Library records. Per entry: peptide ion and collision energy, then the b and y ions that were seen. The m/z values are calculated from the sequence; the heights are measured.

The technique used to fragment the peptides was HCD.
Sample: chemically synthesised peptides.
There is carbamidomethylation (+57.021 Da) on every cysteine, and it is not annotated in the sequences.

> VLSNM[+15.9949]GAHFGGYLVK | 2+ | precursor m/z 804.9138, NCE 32
147.11 100 y1
213.16 49 b2
246.18 62 y2
359.27 32 y3
522.33 11 y4
544.25 17 b11²⁺
598.30 11 y11²⁺
636.37 27 y6
655.32 23 y12²⁺
682.33 12 b13²⁺
698.84 68 y13²⁺
755.38 43 y14²⁺
783.44 47 y7
826.39 30 b8
920.50 75 y8
973.46 22 b9
991.54 23 y9
1048.56 67 y10
1087.50 18 b11
1195.59 20 y11
1250.56 49 b12
1363.65 31 b13
1396.67 15 y13
1462.71 16 b14

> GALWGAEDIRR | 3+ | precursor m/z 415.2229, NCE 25
129.07 3 b2
175.12 3 y1
222.66 9 y3²⁺
242.15 5 b3
380.21 2 y6²⁺
408.72 65 y7²⁺
428.23 2 b4
444.30 2 y3
501.76 100 y8²⁺
558.30 30 y9²⁺

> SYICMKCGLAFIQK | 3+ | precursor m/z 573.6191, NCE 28
147.11 8 y1
251.10 41 b2
268.17 1 y4²⁺
275.17 9 y2
364.19 5 b3
388.26 7 y3
524.22 2 b4
532.80 9 y9²⁺
535.32 11 y4
598.32 14 y10²⁺
606.36 22 y5
678.34 73 y11²⁺
719.45 3 y6
734.88 100 y12²⁺
776.47 9 y7
816.41 4 y13²⁺
936.50 16 y8
1000.40 3 b8
1064.59 4 y9
1195.63 4 y10

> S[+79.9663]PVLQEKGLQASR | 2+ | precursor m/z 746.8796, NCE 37
175.12 9 y1
262.15 5 y2
265.06 4 b2
333.19 7 y3
364.13 30 b3
380.23 3 y7²⁺
461.25 9 y4
508.78 2 y9²⁺
565.32 18 y10²⁺
574.33 6 y5
614.85 2 y11²⁺
631.35 48 y6
663.38 11 y12²⁺
759.45 44 y7
888.49 52 y8
1016.55 64 y9
1129.63 100 y10
1228.70 8 y11

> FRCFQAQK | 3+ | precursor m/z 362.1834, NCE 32
147.11 71 y1
232.61 13 b3²⁺
275.17 16 y2
304.18 91 b2
311.17 13 y5²⁺
346.21 55 y3
464.21 100 b3
469.24 4 y7²⁺
474.27 7 y4
611.28 29 b4
739.33 7 b5
810.37 2 b6

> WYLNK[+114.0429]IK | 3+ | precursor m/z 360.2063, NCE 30
147.11 100 y1
260.20 62 y2
350.15 29 b2
463.23 11 b3
502.33 30 y3
577.28 14 b4
616.38 45 y4
729.46 15 y5

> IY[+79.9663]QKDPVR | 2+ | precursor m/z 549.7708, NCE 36
175.12 17 y1
274.19 1 y2
357.12 27 b2
371.24 100 y3
485.18 7 b3
486.27 15 y4
493.23 26 y7²⁺
613.27 2 b4
614.36 18 y5
728.30 10 b5
742.42 26 y6
985.45 12 y7

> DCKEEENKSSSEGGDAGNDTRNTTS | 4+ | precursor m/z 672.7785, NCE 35
106.05 47 y1
207.10 25 y2
276.06 25 b2
308.15 2 y3
396.15 2 b6²⁺
404.16 7 b3
422.19 2 y4
454.71 1 y8²⁺
483.22 3 y9²⁺
494.20 5 b13³⁺
513.21 4 b14³⁺
517.22 3 b8²⁺
533.20 12 b4
551.55 12 b15³⁺
560.73 6 b9²⁺
575.23 3 b16³⁺
578.29 9 y5
594.24 4 b17³⁺
604.25 7 b10²⁺
604.76 4 y12²⁺
632.25 1 b18³⁺
633.27 4 y13²⁺
647.76 5 b11²⁺
662.24 12 b5
670.59 3 b19³⁺
679.34 28 y6
704.27 4 b20³⁺
712.29 17 b12²⁺
740.80 7 b13²⁺
741.31 11 y15²⁺
756.31 10 b21³⁺
769.31 22 b14²⁺
791.29 12 b6
794.36 30 y7
826.82 100 b15²⁺
828.01 17 b23³⁺
828.34 36 y17²⁺
861.69 3 b24³⁺
862.34 12 b16²⁺
890.85 8 b17²⁺
905.33 4 b7
908.41 11 y8
947.87 3 b18²⁺
949.41 3 y19²⁺
965.43 14 y9
1005.38 4 b19²⁺
1033.43 2 b8
1120.46 3 b9

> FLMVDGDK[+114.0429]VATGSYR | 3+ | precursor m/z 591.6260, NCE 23
175.12 2 y1
261.16 37 b2
292.15 2 y5²⁺
327.66 2 y6²⁺
392.20 10 b3
425.21 2 y3
482.24 13 y4
491.27 5 b4
498.27 3 y8²⁺
510.74 2 b8²⁺
560.28 5 b9²⁺
583.28 24 y5
584.29 13 y10²⁺
595.80 3 b10²⁺
606.30 3 b5
641.80 22 y11²⁺
646.32 1 b11²⁺
654.32 30 y6
691.34 29 y12²⁺
753.39 7 y7
756.86 100 y13²⁺
778.34 1 b7
813.40 9 y14²⁺
1020.48 3 b8
1119.55 2 b9